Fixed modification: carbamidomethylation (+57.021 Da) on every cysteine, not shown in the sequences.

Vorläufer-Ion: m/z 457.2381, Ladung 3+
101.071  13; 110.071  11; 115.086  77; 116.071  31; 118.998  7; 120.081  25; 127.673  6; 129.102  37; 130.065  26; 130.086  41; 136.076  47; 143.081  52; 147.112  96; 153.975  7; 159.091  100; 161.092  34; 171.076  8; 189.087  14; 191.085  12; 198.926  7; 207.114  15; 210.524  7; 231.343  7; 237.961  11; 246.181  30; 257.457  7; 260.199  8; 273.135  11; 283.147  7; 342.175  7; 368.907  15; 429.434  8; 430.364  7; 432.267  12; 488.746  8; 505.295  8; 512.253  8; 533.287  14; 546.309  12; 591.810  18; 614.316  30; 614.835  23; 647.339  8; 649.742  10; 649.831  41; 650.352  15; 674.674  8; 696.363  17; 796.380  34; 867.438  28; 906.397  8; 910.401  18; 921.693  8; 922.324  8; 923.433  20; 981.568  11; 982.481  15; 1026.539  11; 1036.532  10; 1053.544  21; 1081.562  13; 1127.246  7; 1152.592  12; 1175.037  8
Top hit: AAYRAYQNWVK, high
PTMs: none
Theoretical neutral mass: 1368.6939 Da
Mass error: -1.0 ppm
Intensity explained: 48%
Protein match: Endothelin-converting enzyme 1 (ECE1, P42892)
Location: 677-687
Species: Homo sapiens
Measured neutral mass: 1368.692 Da
Residues whose order the peaks leave open: Y3-A5, Y6-Q7
Fragment annotation:
101.071 → immonium Q
115.086 → a2
129.102 → y1-H2O
130.086 → y1-NH3
136.076 → immonium Y
143.081 → b2
147.112 → y1
159.091 → immonium W
246.181 → y2
432.267 → y3
533.287 → b5
546.309 → y4
614.316 → y9 2+
649.831 → y10 2+

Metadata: This sample is of Homo sapiens origin. The peptides result from digestion with trypsin. The experiment used HCD for fragmentation.